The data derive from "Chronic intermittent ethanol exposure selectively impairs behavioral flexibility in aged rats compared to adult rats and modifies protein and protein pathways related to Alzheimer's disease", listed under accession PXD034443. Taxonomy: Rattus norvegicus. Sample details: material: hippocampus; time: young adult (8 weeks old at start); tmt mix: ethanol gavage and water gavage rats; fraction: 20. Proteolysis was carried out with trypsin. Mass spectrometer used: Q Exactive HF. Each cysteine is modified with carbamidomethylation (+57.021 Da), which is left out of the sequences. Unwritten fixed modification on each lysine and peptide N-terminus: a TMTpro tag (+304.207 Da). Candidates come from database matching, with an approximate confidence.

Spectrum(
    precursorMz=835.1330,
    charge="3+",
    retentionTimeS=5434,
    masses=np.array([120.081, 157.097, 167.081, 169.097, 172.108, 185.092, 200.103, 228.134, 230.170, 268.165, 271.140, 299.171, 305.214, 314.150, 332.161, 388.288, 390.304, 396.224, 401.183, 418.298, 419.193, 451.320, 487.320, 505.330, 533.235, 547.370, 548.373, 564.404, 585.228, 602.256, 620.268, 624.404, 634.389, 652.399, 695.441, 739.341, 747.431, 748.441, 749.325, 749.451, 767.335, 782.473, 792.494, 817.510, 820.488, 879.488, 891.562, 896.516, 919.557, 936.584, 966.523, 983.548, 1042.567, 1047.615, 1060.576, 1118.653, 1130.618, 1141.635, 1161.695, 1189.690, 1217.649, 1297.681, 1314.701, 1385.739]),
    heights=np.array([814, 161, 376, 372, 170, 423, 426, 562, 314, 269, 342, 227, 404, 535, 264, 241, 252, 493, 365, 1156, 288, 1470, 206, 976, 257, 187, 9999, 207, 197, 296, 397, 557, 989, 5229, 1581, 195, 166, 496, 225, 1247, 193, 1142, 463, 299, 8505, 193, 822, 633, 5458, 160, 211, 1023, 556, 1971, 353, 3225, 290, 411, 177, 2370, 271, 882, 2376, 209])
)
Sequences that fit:
* ISFPAVQAAPSFSNSFPK - 99%
Monoisotopic mass: 2502.3768 Da | Matched intensity: 93% | Cleavages seen: 17 of 17 | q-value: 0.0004 | From protein: Tryptophan--tRNA ligase, cytoplasmic (Wars1, Q6P7B0) | Residues: 282-299 | Taxon: Rattus norvegicus
What each peak is: y_2 at 548.373; b_5 at 820.488; b_6 at 919.557; b_3 at 652.399; b_8 at 1118.653; y_9 at 1314.701; b_9 at 1189.690; b_7 at 1047.615; y_3 at 695.441; y_1 at 451.320; b_4 at 749.451; b_1 at 418.298; y_4 at 782.473; y_6 at 983.548; b_3-H2O at 634.389; b_2 at 505.330; y_9-NH3 at 1297.681; a_6 at 891.562; imm(F) at 120.081; y_5 at 896.516; internal-VQ at 228.134; a_3 at 624.404; internal-SFP-H2O at 314.150; internal-PAVQ at 396.224; a_5 at 792.494; internal-QA at 200.103; internal-PS at 185.092; whole tag at 305.214; internal-PSFSNS at 620.268; internal-PS-H2O at 167.081; internal-PA at 169.097; internal-QAA at 271.140; y_7 at 1130.618; internal-PSFS at 419.193; y_8 at 1217.649; internal-PAV at 268.165; internal-SFP at 332.161; internal-PSFSN at 533.235; a_1 at 390.304; internal-AVQ at 299.171; y_6-NH3 at 966.523; y_10 at 1385.739; b_2-H2O at 487.320; y_5-NH3 at 879.488; a_9 at 1161.695; internal-QA-CO at 172.108; internal-PS-CO at 157.097